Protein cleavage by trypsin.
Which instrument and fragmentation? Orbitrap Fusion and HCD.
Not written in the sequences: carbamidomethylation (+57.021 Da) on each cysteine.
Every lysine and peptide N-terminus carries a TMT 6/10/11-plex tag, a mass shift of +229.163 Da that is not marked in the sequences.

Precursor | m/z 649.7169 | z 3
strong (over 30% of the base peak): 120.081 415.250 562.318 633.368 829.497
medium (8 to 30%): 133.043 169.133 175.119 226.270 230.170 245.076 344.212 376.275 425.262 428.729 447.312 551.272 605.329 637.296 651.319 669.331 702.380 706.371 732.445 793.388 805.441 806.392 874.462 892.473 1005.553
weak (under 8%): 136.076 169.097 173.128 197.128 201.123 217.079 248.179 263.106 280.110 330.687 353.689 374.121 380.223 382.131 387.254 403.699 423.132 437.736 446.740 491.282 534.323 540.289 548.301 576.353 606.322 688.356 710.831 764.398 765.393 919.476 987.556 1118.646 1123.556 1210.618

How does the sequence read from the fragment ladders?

The precursor is at m/z 649.7169, its charge is 3+, and its neutral mass is 1946.129 Da.

y-ion ladder, read starting at the C-terminus, from H2O plus a proton (19.018):
y1 376.275: +357.257 = K(+229.16)
y2 447.312: +71.037 = A
y3 576.353: +129.041 = E
y4 633.368: +57.015 = G
y5 732.445: +99.077 = V
y6 829.497: +97.052 = P
Going from the last y ion to the whole peptide (MH+): 1117.64 = a gap that this step does not resolve

b-ion series, N-terminus onward, starting at 1.007 (a proton):
b1 344.212: +343.205 = N with the terminal +229.16
b2 491.282: +147.070 = F
b3 548.301: +57.019 = G
b4 605.329: +57.028 = G
b5 706.371: +101.042 = T
b6 805.441: +99.070 = V
b7 892.473: +87.032 = S
b8 1005.553: +113.080 = L/I
b9 1118.646: +113.093 = L/I

Matched peptide: NFGGTVSIIPVGEAK. Calculated mass: 1946.124 Da. Telling L from I takes more than these masses.

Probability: 99%
Interpreted peaks: 120.081 -> imm. F, 169.133 -> internal PV-28, 173.128 -> internal TV-28, 197.128 -> internal PV, 201.123 -> internal TV, 230.170 -> tag ion, 344.212 -> b_1, 376.275 -> y_1, 415.250 -> y_6(2+), 447.312 -> y_2, 491.282 -> b_2, 548.301 -> b_3, 576.353 -> y_3, 605.329 -> b_4, 633.368 -> y_4, 688.356 -> b_5-18, 706.371 -> b_5, 732.445 -> y_5, 805.441 -> b_6, 829.497 -> y_6, 874.462 -> b_7-18, 892.473 -> b_7, 987.556 -> b_8-18, 1005.553 -> b_8, 1118.646 -> b_9